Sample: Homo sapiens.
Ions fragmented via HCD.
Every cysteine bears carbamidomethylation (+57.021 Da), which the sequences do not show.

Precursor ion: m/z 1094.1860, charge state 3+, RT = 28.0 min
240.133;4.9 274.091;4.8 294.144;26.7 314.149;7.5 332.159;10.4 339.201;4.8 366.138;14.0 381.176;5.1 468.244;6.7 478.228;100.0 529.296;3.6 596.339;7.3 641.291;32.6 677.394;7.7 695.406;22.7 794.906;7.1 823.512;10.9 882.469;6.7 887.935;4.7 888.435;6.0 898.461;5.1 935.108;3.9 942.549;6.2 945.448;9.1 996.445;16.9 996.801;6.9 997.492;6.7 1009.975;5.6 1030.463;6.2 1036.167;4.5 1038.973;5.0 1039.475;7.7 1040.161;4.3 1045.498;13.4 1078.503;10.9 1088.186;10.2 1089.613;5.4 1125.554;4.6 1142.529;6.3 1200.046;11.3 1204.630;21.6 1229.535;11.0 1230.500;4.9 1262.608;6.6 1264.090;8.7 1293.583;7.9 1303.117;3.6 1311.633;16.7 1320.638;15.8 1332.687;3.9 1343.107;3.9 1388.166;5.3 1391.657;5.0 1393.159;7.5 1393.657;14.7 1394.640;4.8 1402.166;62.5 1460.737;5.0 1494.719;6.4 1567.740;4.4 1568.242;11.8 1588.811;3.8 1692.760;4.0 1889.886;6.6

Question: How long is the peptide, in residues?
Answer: Length: 27 residues.

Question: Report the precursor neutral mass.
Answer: Neutral mass: 3279.536 Da; formula: (m/z − 1.00728) × 3.

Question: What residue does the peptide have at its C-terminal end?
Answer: Glutamine, symbol Q.

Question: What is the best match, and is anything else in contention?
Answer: [Gln->pyro-Glu]-QKVEKVKHEDQQQGEDEHQDKIYPSFQ (confidence 99%)

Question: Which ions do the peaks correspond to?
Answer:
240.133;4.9[b2] 274.091;4.8[none] 294.144;26.7[y2] 314.149;7.5[internal PSF-H2O] 332.159;10.4[internal PSF] 339.201;4.8[b3] 366.138;14.0[none] 381.176;5.1[y3] 468.244;6.7[b4] 478.228;100.0[y4] 529.296;3.6[none] 596.339;7.3[b5] 641.291;32.6[y5] 677.394;7.7[b6-H2O] 695.406;22.7[b6] 794.906;7.1[b13 2+] 823.512;10.9[b7] 882.469;6.7[y7] 887.935;4.7[b15 2+] 888.435;6.0[b15 2+ iso1] 898.461;5.1[none] 935.108;3.9[none] 942.549;6.2[b8-H2O] 945.448;9.1[b16 2+] 996.445;16.9[none] 996.801;6.9[none] 997.492;6.7[y8] 1009.975;5.6[b17 2+] 1030.463;6.2[y17-NH3 2+] 1036.167;4.5[none] 1038.973;5.0[y17 2+] 1039.475;7.7[y17 2+ iso1] 1040.161;4.3[none] 1045.498;13.4[none] 1078.503;10.9[b18 2+] 1088.186;10.2[precursor-H2O 3+] 1089.613;5.4[b9] 1125.554;4.6[y9] 1142.529;6.3[b19 2+] 1200.046;11.3[b20 2+] 1204.630;21.6[b10] 1229.535;11.0[y20 2+] 1230.500;4.9[none] 1262.608;6.6[y10] 1264.090;8.7[b21 2+] 1293.583;7.9[y21 2+] 1303.117;3.6[none] 1311.633;16.7[b22-H2O 2+] 1320.638;15.8[b22 2+] 1332.687;3.9[b11] 1343.107;3.9[y22 2+] 1388.166;5.3[none] 1391.657;5.0[y11] 1393.159;7.5[b23-H2O 2+] 1393.657;14.7[b23-NH3 2+] 1394.640;4.8[none] 1402.166;62.5[b23 2+] 1460.737;5.0[b12] 1494.719;6.4[none] 1567.740;4.4[b26 2+] 1568.242;11.8[b26 2+ iso1] 1588.811;3.8[b13] 1692.760;4.0[y14] 1889.886;6.6[b16]